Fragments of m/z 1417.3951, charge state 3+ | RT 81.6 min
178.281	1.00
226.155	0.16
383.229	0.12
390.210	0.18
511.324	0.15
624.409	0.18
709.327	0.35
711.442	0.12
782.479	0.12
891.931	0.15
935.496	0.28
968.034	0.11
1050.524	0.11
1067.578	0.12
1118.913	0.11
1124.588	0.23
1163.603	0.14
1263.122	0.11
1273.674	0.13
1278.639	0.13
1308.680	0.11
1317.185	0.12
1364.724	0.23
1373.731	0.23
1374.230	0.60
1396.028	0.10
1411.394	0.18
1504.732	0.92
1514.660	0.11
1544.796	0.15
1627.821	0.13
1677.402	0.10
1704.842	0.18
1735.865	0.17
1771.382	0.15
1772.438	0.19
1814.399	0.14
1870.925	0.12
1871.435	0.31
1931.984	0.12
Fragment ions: y3 +NTR at 390.21 | y6 +GFD at 709.33 | y8 +II at 935.50 | y9 +D at 1050.52 | y10 +L at 1163.60 | y11 +D at 1278.64 | y13 +PE at 1504.73 | y15 +SI at 1704.84 | y23++ at 1263.12 | b2 +KP at 226.16 | b5 +TAI at 511.32 | b6 +L at 624.41 | b7 +S at 711.44 | b8 +A at 782.48 | b22++ at 1124.59 | b25++ +QGL at 1273.67 | b26++ +S at 1317.19 | b27++ +I at 1373.73 | b8-NH3++ at 383.23 | b26-NH3++ at 1308.68 | b27-H2O++ at 1364.72 | p-H2O+++ at 1411.39 | b27++ isotope at 1374.23
Peptide call: KPTAILSATDEMALGIIHAAQDQGLSIPEDLDIIGFDNTR (90%)
Chemical formula: C185H301N49O63S
Calculated monoisotopic mass: 4249.1577 Da
Error: +1.4 ppm
Share of listed intensity explained: 61%
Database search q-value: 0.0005
Protein match: Catabolite control protein A (ccpA, P25144)
Order not shown by the fragments: K1-P2, T3-I5, T9-I17, H18-D22, Q23-L25, P28-E29, G35-D37, N38-R40

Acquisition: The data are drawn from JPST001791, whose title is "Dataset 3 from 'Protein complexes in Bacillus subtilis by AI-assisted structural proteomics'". Sample source (organism): Bacillus subtilis subsp. subtilis str. 168. Sample conditions: strain: 168; material: cells, soluble proteome; treatment: in-cell crosslinking with DSSO; extract: crosslinked peptides enriched by cation exchange and size exclusion chromatography. Digestion: trypsin. Measurements were performed with Orbitrap Fusion Lumos as the instrument.